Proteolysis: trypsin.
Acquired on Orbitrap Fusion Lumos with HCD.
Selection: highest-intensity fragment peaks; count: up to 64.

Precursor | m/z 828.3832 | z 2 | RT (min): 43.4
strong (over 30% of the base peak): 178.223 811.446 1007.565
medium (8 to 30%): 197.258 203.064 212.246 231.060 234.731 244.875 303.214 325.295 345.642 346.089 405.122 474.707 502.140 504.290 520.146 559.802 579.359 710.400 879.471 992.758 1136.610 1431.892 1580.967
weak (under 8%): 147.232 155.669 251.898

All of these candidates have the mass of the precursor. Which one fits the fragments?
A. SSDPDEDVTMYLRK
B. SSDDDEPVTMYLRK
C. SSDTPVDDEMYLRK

Answer: B, SSDDDEPVTMYLRK.

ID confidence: 99%
Peak assignments: SD internal = 203.064 | DD internal = 231.060 | y2 = 303.214 | DDD internal = 346.089 | b4 = 405.122 | b5-H2O = 502.140 | y8 2+ = 504.290 | b5 = 520.146 | y9-H2O 2+ = 559.802 | y4 = 579.359 | y5 = 710.400 | y6 = 811.446 | y8 = 1007.565 | y9 = 1136.610